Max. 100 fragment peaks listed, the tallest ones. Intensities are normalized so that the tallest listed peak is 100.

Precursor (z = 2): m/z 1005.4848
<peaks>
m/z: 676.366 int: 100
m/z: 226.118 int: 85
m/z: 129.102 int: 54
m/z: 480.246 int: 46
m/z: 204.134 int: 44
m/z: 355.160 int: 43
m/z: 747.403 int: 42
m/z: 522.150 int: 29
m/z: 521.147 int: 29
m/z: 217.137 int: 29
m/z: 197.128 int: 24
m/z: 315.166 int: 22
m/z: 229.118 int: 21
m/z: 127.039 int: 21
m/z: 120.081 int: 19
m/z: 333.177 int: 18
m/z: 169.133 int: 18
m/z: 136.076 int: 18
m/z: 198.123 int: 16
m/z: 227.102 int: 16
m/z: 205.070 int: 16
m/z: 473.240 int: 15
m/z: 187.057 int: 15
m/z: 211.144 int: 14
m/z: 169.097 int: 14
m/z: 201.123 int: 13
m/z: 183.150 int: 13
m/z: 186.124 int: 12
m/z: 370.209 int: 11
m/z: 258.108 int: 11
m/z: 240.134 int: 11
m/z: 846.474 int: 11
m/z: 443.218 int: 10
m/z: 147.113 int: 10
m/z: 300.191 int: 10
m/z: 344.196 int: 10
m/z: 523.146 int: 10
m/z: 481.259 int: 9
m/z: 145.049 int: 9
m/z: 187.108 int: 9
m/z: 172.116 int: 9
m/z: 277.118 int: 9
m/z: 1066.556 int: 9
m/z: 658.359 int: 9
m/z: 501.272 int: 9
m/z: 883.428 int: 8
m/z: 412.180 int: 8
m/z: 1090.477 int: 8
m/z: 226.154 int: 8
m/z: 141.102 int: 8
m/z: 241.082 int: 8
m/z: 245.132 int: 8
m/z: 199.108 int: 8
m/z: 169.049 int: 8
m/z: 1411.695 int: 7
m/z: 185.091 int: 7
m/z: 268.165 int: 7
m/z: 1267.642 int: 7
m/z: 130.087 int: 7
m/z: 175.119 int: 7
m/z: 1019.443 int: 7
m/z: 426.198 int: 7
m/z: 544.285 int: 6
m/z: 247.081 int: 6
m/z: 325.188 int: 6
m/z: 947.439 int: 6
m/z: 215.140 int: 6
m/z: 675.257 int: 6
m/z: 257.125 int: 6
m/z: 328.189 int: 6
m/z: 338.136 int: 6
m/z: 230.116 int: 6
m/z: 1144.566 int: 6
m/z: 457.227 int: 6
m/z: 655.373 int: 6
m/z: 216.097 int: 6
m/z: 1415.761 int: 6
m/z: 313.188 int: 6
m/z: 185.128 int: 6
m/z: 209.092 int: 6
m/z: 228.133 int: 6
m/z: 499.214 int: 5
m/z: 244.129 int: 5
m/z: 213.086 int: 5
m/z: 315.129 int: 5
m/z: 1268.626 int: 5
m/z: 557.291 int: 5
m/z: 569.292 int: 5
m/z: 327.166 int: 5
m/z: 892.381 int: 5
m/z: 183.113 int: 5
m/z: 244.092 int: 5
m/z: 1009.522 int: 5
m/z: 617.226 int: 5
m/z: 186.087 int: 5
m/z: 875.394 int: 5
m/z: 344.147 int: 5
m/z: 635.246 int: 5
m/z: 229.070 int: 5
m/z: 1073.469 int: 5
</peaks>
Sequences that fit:
1) MIPQEGSGGSGYVAPVFEGK (99%)
Mods: none; Molecular formula: C89H136N22O29S; Calculated monoisotopic mass: 2008.9564 Da; Precursor mass error: -0.7 ppm; Bond coverage: 11 of 19; Observed mass: 2008.955 Da; Order taken from the database: M1-I2, P3-E5, G6-S7, G8-S10, G11-Y12, P15-V16
Ions assigned:
y6: 676.366
y1-H2O: 129.102
y4: 480.246
y2: 204.134
int. PQE: 355.160
y7: 747.403
a2: 217.137
y3-H2O: 315.166
F immonium: 120.081
y3: 333.177
Y immonium: 136.076
int. PVFE: 473.240
y2-H2O: 186.124
y8: 846.474
y1: 147.113
int. PVF: 344.196
y2-NH3: 187.108
y10: 1066.556
y6-H2O: 658.359
y18²⁺: 883.428
int. PQEG: 412.180
b2: 245.132
y15: 1411.695
int. VAP: 268.165
y13: 1267.642
y1-NH3: 130.087
int. PQEGS: 499.214
int. QEG: 315.129

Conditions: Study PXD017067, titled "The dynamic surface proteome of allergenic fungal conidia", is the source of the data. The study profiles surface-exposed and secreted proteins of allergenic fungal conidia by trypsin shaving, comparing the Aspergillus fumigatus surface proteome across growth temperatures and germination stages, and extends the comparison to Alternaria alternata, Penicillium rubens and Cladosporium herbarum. Experimental condition: organism: Alternaria alternata; material: resting conidia. Peptides were produced with trypsin as the protease. Acquisition was done on Q Exactive.